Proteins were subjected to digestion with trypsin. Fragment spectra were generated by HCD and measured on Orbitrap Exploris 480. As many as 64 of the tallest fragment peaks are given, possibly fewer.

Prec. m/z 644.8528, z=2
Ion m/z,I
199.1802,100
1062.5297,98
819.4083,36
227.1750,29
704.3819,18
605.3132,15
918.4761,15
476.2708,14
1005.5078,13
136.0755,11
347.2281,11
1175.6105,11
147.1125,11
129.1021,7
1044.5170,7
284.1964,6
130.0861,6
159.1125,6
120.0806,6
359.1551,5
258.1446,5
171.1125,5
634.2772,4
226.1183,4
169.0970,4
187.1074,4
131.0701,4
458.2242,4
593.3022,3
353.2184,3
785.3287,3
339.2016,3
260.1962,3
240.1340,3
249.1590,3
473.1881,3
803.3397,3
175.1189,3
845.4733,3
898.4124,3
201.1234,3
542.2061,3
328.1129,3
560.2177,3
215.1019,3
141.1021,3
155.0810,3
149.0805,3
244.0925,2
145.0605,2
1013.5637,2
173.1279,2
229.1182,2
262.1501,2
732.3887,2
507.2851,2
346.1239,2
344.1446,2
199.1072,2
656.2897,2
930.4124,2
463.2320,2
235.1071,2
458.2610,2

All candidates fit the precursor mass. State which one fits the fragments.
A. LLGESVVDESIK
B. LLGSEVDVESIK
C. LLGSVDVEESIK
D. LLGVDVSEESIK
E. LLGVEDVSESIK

Candidate C, LLGSVDVEESIK.

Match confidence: 0.99
Identified fragments:
- 129.1021: y1-H2O
- 130.0861: y1-NH3
- 145.0605: int GS
- 147.1125: y1
- 159.1125: int SV-CO
- 169.0970: int SV-H2O
- 171.1125: int LG
- 173.1279: int SI-CO
- 187.1074: int SV
- 199.1802: a2
- 201.1234: int SI
- 215.1019: int VD
- 227.1750: b2
- 229.1182: int VE
- 240.1340: int LGS-H2O
- 258.1446: int LGS
- 260.1962: y2
- 284.1964: b3
- 328.1129: int EES-H2O
- 344.1446: int DVE
- 346.1239: int EES
- 347.2281: y3
- 353.2184: b4-H2O
- 359.1551: int GSVD
- 458.2610: y4-H2O
- 473.1881: int DVEE
- 476.2708: y4
- 605.3132: y5
- 704.3819: y6
- 819.4083: y7
- 918.4761: y8
- 1005.5078: y9
- 1044.5170: y10-H2O
- 1062.5297: y10
- 1175.6105: y11